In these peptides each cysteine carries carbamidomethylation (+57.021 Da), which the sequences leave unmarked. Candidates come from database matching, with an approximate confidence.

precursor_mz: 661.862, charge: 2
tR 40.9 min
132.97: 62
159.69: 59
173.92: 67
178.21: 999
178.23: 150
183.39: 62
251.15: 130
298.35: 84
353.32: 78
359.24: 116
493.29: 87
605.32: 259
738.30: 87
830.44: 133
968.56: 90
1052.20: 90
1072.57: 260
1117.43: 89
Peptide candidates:
- IHK[GG]ELNDLAR, probable, 90%
PTMs: a diglycine remnant of ubiquitin on K3; Theoretical neutral mass: 1321.7102 Da; Explained intensity: 34%; Cleavages seen: 4 of 9; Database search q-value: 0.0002; From protein: Ubiquitin-conjugating enzyme E2 D2 (UBE2D2, P62837); Protein positions: 6-15; Species: Homo sapiens; Measured neutral mass: 1321.709 Da; Stretches of unproven order: E4-D7, L8-R10
Fragment ions:
- 359.24: y3
- 830.44: y7
- 1072.57: y8
- 605.32: y9^2+
- 251.15: b2
- 493.29: b3

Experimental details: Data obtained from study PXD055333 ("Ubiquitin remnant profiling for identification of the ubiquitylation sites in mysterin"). This sample is of Homo sapiens origin. Conditions of this sample: strain: HEK293T; material: cells; genotype: mysterin RING finger mutant (H4014N) overexpression; extract: K-ε-GG ubiquitin remnant peptide enrichment. The proteins were cleaved with trypsin. Acquisition details: instrument Orbitrap Fusion Lumos, fragmentation HCD.